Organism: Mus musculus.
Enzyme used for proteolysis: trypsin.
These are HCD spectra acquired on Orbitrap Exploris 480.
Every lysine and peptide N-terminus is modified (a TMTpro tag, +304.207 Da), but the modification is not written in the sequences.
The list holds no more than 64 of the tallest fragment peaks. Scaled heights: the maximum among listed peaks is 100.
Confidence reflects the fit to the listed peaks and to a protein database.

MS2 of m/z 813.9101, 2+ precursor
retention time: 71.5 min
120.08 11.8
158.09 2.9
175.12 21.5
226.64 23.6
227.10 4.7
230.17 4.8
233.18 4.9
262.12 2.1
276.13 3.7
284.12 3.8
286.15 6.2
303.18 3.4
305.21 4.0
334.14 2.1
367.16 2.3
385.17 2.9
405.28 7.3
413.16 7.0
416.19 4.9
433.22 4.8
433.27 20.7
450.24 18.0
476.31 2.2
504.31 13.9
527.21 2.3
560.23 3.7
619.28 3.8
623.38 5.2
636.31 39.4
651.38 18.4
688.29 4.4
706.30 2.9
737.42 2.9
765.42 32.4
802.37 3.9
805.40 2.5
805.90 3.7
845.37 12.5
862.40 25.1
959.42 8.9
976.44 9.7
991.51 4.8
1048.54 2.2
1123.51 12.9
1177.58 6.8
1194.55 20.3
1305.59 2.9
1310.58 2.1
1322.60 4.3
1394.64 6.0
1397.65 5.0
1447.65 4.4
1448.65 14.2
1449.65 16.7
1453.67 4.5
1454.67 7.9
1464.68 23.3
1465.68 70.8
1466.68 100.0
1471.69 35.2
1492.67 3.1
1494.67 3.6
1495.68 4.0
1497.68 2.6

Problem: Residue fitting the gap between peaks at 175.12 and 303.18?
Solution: The gap equals 128.06 and corresponds to glutamine (Q), which has a residue mass of 128.06.

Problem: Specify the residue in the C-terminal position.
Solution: R (arginine).

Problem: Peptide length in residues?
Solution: Length: 11 residues.

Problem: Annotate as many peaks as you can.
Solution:
120.08	F immonium
158.09	y1-NH3
175.12	y1
227.10	internal PE
262.12	internal FN
276.13	internal FQ
284.12	internal PEG
286.15	y2-NH3
303.18	y2
305.21	tag ion
334.14	internal GEF
405.28	a1
413.16	internal PEGE
433.22	y3-NH3
433.27	b1
450.24	y3
476.31	a2
504.31	b2
560.23	internal PEGEF
619.28	y5-NH3
623.38	a3
636.31	y5
651.38	b3
688.29	internal PEGEFQ
737.42	a4
765.42	b4
805.40	parent-NH3^2
805.90	parent-NH3^2 iso1
845.37	y7-NH3
862.40	y7
959.42	y8-NH3
976.44	y8
991.51	b6
1048.54	b7
1123.51	y9
1177.58	b8
1194.55	y10

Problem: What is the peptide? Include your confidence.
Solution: QAFNPEGEFQR, 99%

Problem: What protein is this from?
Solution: Myotilin (Myot, Q9JIF9), residues 473 to 483.